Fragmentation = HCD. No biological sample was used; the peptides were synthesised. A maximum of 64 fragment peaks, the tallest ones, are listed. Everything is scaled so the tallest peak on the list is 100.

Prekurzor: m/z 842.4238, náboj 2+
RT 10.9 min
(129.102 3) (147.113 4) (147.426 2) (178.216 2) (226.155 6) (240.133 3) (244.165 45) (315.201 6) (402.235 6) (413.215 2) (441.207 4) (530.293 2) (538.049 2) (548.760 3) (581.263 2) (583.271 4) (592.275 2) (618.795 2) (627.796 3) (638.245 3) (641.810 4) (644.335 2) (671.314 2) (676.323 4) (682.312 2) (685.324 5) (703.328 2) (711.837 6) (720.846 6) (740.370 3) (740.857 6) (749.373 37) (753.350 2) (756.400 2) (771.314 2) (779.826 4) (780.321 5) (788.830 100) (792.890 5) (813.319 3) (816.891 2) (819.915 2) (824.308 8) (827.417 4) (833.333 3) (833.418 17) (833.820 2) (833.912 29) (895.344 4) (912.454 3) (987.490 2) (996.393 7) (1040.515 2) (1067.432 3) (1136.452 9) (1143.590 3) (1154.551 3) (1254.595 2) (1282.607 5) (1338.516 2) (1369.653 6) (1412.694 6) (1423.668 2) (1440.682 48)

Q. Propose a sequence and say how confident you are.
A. VSPQERSQQNQSAPK (very high)

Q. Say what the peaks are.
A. 129.102 -> y1-H2O, 147.113 -> y1, 226.155 -> y2-H2O, 244.165 -> y2, 315.201 -> y3, 402.235 -> y4, 530.293 -> y5, 641.810 -> b11 2+, 644.335 -> y6, 676.323 -> b12-H2O 2+, 685.324 -> b12 2+, 711.837 -> b13-H2O 2+, 720.846 -> b13 2+, 740.370 -> y13-H2O 2+, 740.857 -> y13-NH3 2+, 749.373 -> y13 2+, 792.890 -> y14 2+, 833.418 -> prec-H2O 2+, 833.912 -> prec-NH3 2+, 912.454 -> b8, 987.490 -> y9, 1040.515 -> b9, 1143.590 -> y10, 1154.551 -> b10, 1282.607 -> b11, 1369.653 -> b12, 1412.694 -> a13, 1423.668 -> b13-NH3, 1440.682 -> b13

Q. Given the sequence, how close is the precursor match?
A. The m/z calculates to 842.4241, so the error is -0.3 ppm.

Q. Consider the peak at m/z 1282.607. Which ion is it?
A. The ion observed at m/z 1282.607 is b11. It represents the first 11 residues (VSPQERSQQNQ), charge 1+.

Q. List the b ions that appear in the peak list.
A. b8, b9, b10, b11, b12 and b13.

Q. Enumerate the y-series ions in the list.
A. y1, y2, y3, y4, y5, y6, y9, y10, y13 and y14.